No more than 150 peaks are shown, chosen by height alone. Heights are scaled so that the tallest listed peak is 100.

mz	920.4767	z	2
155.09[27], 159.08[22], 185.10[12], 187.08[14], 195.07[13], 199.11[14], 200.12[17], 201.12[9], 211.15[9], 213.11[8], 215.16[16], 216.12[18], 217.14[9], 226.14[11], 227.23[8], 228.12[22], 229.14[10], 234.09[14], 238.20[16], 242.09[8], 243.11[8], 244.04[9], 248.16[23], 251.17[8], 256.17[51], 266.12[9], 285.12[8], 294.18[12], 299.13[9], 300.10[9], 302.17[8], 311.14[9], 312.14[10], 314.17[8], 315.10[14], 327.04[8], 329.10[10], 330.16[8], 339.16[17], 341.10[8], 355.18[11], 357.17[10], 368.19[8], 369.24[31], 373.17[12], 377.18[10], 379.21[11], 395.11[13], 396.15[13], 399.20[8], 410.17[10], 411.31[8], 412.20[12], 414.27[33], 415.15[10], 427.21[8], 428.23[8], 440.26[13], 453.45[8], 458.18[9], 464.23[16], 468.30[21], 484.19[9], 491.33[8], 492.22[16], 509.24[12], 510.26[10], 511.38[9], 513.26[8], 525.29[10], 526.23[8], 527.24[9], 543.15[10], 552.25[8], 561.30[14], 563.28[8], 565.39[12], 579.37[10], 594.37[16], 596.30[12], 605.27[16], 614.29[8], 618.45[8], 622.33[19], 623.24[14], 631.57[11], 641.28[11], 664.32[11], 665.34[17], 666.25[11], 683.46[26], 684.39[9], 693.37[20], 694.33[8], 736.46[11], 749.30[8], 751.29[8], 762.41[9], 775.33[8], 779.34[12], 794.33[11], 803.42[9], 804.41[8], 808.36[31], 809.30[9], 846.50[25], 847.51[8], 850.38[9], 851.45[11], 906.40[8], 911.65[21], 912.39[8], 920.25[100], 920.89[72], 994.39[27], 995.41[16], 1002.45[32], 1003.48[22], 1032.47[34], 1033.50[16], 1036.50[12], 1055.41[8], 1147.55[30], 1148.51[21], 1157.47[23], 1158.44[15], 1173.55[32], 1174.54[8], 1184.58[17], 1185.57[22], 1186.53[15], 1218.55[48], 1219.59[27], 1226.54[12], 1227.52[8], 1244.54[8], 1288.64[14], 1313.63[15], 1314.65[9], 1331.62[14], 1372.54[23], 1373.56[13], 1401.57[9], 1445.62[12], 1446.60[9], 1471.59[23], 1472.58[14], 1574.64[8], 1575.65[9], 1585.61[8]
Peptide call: K[+8.0142]EENLADWYSQVITK[+8.0142] (firm)
Modifications: a heavy SILAC label on K1 and a heavy SILAC label on K15
Molecular formula: C70[13C]12H126N16[15N]4O27
Error: +0.2 ppm
Bond coverage: 13 of 14
From protein: Bifunctional glutamate/proline--tRNA ligase (EPRS1, P07814)
Location: 1020-1034
Organism: Homo sapiens
Observed mass: 1838.939 Da
Stretches of unproven order: K1-E2
Peak assignments:
y1 155.09
imm(W) 159.08
a2 238.20
b2-H2O 248.16
y2 256.17
b2 266.12
y3 369.24
b3-H2O 377.18
b3 395.11
y4 468.30
b4-NH3 492.22
b4 509.24
y5-NH3 or b9^2 579.37
y5 596.30
b5-NH3 605.27
b5 622.33
a6 or y6-H2O 665.34
y6 683.46
y6+i 684.39
b6 693.37
b6+i 694.33
b7 808.36
b7+i 809.30
y7 846.50
y7+i 847.51
precursor-H2O^2 911.65
b8 994.39
b8+i 995.41
y8 1032.47
y8+i 1033.50
y9 1147.55
y9+i 1148.51
b9 1157.47
b9+i 1158.44
y10 1218.55
y10+i 1219.59
b10-H2O 1226.54
b10 1244.54
y11-H2O 1313.63
y11 1331.62
b11 1372.54
b11+i 1373.56
y12 1445.62
y12+i 1446.60
b12 1471.59
b12+i 1472.58
y13 1574.64
y13+i 1575.65

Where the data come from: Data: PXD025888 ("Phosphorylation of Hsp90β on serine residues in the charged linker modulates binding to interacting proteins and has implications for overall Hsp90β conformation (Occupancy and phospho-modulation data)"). The origin of the sample is Homo sapiens. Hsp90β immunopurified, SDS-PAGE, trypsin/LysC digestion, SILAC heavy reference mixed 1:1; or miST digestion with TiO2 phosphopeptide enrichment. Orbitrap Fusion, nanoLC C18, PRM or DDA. The instrument used was Orbitrap Fusion. Fragment m/z values are accurate only to about 0.5.